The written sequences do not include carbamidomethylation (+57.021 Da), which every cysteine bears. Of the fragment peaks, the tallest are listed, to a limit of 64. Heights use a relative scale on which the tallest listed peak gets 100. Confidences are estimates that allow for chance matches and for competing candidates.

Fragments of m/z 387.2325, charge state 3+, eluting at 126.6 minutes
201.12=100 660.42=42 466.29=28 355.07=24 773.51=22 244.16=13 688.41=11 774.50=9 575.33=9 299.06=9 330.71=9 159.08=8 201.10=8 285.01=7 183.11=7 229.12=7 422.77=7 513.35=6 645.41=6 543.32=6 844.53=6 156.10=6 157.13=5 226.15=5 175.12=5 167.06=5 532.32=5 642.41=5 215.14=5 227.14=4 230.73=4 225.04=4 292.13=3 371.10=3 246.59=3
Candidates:
1) DLSAIFRLPK, 0.99
Monoisotopic mass: 1158.6761 Da
Intensity explained: 63%
Cleavages seen: 6 of 9
Organism: Aquifex aeolicus
Annotation:
- a2, 201.12
- y5, 660.42
- y8^2, 466.29
- y6, 773.51
- y2, 244.16
- y5^2, 330.71
- internal SA, 159.08
- b2, 229.12
- y7^2, 422.77
- y4, 513.35
- y7, 844.53
- y2-H2O, 226.15
- y2-NH3, 227.14

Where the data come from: Origin (species): Aquifex aeolicus. Sample details: strain: VF5; material: cells; medium: SME mineral medium with H2/CO2 and thiosulfate; time: late exponential phase; extract: soluble fraction. Protease for the digest: trypsin. Setup: Q Exactive, HCD.